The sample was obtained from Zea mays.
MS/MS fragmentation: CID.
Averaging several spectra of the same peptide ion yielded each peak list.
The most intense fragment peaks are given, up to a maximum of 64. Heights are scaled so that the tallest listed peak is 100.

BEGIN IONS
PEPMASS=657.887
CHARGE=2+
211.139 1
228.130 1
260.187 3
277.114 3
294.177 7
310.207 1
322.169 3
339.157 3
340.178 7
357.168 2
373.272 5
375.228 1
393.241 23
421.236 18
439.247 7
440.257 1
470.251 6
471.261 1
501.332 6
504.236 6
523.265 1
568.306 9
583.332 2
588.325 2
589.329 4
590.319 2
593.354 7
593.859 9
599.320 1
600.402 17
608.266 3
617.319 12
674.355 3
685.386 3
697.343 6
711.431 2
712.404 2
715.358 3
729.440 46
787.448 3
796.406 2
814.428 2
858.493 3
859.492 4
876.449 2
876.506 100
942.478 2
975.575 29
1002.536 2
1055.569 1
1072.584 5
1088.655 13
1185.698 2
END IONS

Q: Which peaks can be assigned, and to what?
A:
ion	m/z
y7	876.51
y6	729.44
y8	975.58
b4-H2O	421.24
y5	600.40
y9	1088.66
b5-H2O	568.31
y10(2+) iso1	593.86
y10(2+)	593.35
b4	439.25
b3	340.18
FEVQ internal	504.24
y4	501.33
EVQL internal	470.25
b6-H2O	697.34
y3	373.27
y7-NH3	859.49
b3-H2O	322.17
FE internal	277.11
PLVFEV internal	685.39
EVQ-H2O internal	339.16
b6	715.36
y7-H2O	858.49
y2	260.19
b7	814.43
EVQ internal	357.17
y10	1185.70
b7-H2O	796.41
b8	942.48
y6-NH3	712.40
y6-H2O	711.43
b4 iso1	440.26
PL internal	211.14
b9	1055.57
VQ internal	228.13
EVQL internal iso1	471.26
PLV internal	310.21

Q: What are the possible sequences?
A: EPLVFEVQLLK
Posterior probability: 0.99
Close rivals: nothing close

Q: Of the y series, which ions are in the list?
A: y2, y3, y4, y5, y6, y7, y8, y9 and y10.

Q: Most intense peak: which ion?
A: The ion y7 accounts for m/z 876.506: the last 7 residues (FEVQLLK), charge 1+.